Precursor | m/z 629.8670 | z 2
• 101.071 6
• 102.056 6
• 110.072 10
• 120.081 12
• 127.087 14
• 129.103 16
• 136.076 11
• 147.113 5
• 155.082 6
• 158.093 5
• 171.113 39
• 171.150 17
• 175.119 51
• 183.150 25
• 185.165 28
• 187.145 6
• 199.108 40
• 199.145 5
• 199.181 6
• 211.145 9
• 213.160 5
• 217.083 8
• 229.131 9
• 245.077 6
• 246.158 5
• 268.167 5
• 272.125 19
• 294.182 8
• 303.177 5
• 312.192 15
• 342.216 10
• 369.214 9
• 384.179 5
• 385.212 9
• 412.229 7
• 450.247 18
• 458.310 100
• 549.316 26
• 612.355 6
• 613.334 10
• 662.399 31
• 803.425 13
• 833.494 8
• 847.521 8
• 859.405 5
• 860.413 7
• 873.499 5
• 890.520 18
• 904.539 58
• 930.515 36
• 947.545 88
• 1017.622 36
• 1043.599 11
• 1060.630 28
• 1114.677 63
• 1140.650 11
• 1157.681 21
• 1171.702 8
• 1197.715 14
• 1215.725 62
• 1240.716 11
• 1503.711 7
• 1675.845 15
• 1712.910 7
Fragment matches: y8 at 947.545; y1 at 175.119; b2 at 199.108; a2 at 171.113; y8-NH3 at 930.515; y5 at 662.399; y9 at 1060.630; IV-CO internal at 185.165; y4 at 549.316; PI-CO internal at 183.150; y10 at 1157.681; y3 at 450.247; y7 at 890.520; b3 at 312.192; immonium F at 120.081; y10-NH3 at 1140.650; y9-NH3 at 1043.599; GK[Carbamyl]I internal at 342.216; b4 at 369.214; PI internal at 211.145; GK[Carbamyl] internal at 229.131; y6 at 833.494; b3-H2O at 294.182; immonium Q at 101.071; y1-NH3 at 158.093; y7-NH3 at 873.499; PIG internal at 268.167; IV internal at 213.160; y2 at 303.177
Top hit: TPIGGK[Carbamyl]IVFQR
P(correct): 90%
Also possible: none close
Formula: C57H95N17O15
Share of listed intensity explained: 50%
Backbone bonds with an ion: 10 of 10
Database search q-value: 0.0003
Precursor neutral mass: 1257.719 Da

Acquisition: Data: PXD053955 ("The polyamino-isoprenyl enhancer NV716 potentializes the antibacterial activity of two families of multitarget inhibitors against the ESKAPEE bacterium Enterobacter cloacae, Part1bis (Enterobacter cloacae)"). The sample analysed here came from Enterobacter cloacae. Conditions of this sample: strain: ATCC 23355; material: cell lysate; extract: streptavidin enrichment of click-labelled proteins. Digestion was done with trypsin. Tandem mass spectra were obtained on Q Exactive Plus. Fragment peaks have been charge-reduced to 1+ wherever their charge could be determined.